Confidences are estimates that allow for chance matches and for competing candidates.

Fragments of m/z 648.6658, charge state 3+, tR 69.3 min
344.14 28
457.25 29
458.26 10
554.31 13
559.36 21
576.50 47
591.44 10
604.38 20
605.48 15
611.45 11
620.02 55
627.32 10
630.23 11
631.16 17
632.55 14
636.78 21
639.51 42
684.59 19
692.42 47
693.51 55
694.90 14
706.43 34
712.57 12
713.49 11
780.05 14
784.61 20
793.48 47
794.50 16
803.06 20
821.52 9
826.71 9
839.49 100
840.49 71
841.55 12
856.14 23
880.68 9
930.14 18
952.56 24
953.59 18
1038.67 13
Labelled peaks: 559.36 [y5] | 706.43 [y6 +F] | 793.48 [y7 +S] | 611.45 [b6] | 1038.67 [b11] | 576.50 [b12^2 +L] | 620.02 [b13^2 +S] | 693.51 [b14^2 +F] | 856.14 [b17^2 +PDL] | 684.59 [b14-H2O^2] | 554.31 [b5 or y11^2] | 794.50 [y7 13C]
Ranking:
#1 HFVGIGPESGGLSFPDLSK, probability 90%
Modifications: none
Elemental formula: C89H134N22O27
Error: -1.7 ppm
Share of listed intensity explained: 36%
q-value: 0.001
Protein: Acetolactate synthase-1/2/3 large subunit (SAMN02745229_02756, A0A1M5ZVY9)
Protein's organism: Butyrivibrio fibrisolvens
Order not fixed by the main ion series: H1-G6, P7-G11, P15-L17, S18-K19

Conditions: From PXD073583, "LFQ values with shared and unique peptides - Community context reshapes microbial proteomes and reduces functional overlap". Experimental condition: medium: YCFA medium. The peptides come from proteins digested with trypsin. Which fragmentation method? CID. The fragment scans are low resolution (about ±0.5 m/z).